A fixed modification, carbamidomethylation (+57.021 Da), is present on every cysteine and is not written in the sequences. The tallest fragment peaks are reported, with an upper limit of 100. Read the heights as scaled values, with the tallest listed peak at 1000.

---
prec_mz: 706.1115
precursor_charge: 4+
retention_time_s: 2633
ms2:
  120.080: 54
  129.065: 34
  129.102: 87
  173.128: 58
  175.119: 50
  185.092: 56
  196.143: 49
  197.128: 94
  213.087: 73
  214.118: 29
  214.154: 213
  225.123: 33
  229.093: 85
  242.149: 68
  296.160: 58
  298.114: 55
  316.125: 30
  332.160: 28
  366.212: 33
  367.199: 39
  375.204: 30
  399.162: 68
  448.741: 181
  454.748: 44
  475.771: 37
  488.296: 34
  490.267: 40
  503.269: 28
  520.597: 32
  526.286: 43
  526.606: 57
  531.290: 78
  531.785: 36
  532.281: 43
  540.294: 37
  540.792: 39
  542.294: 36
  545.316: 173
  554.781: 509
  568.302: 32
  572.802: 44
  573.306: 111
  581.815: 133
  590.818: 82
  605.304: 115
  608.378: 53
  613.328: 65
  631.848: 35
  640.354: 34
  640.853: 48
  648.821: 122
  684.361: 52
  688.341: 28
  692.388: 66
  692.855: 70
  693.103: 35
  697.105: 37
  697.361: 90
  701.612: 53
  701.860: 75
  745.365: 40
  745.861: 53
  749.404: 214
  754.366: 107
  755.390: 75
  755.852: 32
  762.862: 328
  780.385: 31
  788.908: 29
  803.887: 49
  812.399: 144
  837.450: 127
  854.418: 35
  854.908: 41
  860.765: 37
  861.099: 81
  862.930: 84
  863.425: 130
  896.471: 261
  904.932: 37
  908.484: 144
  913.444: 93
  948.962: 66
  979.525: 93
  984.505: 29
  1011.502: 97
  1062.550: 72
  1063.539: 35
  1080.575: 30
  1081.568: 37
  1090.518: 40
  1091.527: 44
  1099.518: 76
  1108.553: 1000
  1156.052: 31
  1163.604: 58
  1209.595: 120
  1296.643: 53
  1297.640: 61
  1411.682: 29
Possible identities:
#1 QIAAKIGGDAATTVNNSTPDFGFGGQKR (confidence 99%)
Mods: none; Calculated monoisotopic mass: 2820.4155 Da; Mass error: +0.5 ppm; Bond coverage: 16 of 27; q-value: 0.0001; Protein match: Far upstream element-binding protein 2 (KHSRP, Q92945); Residues: 83-110
Interpreted peaks: {"y_1": 175.119, "y_4": 488.296, "y_5": 545.316, "y_6": 692.388, "y_7": 749.404, "y_7²⁺": 375.204, "y_8": 896.471, "y_8²⁺": 448.741, "y_9": 1011.502, "y_10": 1108.553, "y_10²⁺": 554.781, "y_11": 1209.595, "y_11²⁺": 605.304, "y_12": 1296.643, "y_12²⁺": 648.821, "y_14²⁺": 762.862, "y_15²⁺": 812.399, "y_16²⁺": 862.930, "y_17²⁺": 913.444, "y_18²⁺": 948.962, "y_26³⁺": 860.765, "b_2": 242.149, "y_10-NH3": 1091.527, "y_15-NH3²⁺": 803.887, "y_17-NH3²⁺": 904.932, "b_2-NH3": 225.123, "b_3-NH3": 296.160, "b_4-H2O": 366.212, "b_4-NH3": 367.199, "b_6-NH3": 608.378, "b_9-NH3": 837.450, "b_10-NH3": 908.484, "b_10-NH3²⁺": 454.748, "b_11-NH3": 979.525, "b_11-NH3²⁺": 490.267, "b_12-NH3": 1080.575, "b_12-H2O²⁺": 540.294, "b_12-NH3²⁺": 540.792, "b_13-H2O²⁺": 590.818, "b_14-H2O²⁺": 640.354, "a_2": 214.154, "prec-H2O⁴⁺": 701.612, "prec-NH3⁴⁺": 701.860, "internal-PD-CO": 185.092, "internal-PD": 213.087, "internal-VN": 214.118, "internal-NN": 229.093, "internal-NNS-H2O": 298.114, "internal-NNS": 316.125, "immonium F": 120.080, "b_14-H2O²⁺ 13C": 640.853, "y_26³⁺ 13C": 861.099, "y_16²⁺ 13C": 863.425, "y_12 13C": 1297.640}

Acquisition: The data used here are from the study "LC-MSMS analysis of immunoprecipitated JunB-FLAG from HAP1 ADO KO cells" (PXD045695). Sample: Homo sapiens. The sample: strain: HAP1; material: cells; genotype: ADO knockout, transfected with JUNB-FLAG plasmid; health: chronic myelogenous leukemia derived cell line; treatment: non-targeting control siRNA; dose: 25 nM siRNA; medium: IMDM; extract: JUNB-FLAG immunoprecipitation (Flag-Trap), Arg-C digest. Measured on Orbitrap Eclipse (HCD).